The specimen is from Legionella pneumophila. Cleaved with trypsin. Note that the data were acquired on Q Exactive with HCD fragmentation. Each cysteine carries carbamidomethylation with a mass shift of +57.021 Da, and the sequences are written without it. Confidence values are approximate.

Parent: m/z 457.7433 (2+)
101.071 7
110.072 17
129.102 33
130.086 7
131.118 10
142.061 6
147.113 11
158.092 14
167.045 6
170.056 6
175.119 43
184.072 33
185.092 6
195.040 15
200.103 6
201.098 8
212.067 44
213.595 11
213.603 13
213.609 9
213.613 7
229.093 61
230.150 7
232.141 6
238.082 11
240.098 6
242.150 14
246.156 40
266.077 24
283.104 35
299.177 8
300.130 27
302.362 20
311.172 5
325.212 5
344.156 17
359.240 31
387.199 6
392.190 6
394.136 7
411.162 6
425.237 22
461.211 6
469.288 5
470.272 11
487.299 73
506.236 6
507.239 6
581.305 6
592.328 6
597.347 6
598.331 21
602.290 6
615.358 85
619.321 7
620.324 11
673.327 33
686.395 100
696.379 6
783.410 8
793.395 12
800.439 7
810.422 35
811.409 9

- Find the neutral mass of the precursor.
  The expression (m/z − 1.00728) × 2 evaluates to 913.472 Da.

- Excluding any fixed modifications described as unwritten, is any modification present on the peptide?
  None.

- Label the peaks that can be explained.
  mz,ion
175.12,y1
246.16,y2
359.24,y3
487.30,y4
615.36,y5
686.40,y6
800.44,y7
229.09,b2
300.13,b3
158.09,y1-NH3
469.29,y4-H2O
470.27,y4-NH3
598.33,y5-NH3
783.41,y7-NH3
212.07,b2-NH3
283.10,b3-NH3
411.16,b4-NH3
201.10,a2
200.10,int AQ
242.15,int QL
101.07,Imm-Q

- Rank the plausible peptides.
  NNAQQLAR
Probability: 0.99

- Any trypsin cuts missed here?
  Missed cleavages: none.

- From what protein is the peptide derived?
  Outer membrane beta-barrel protein (JBJ86_02020, A0AAN5PDM5), residues 72 to 79 (not unique: other genes encoding it, 3).

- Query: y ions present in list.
  y1, y2, y3, y4, y5, y6 and y7.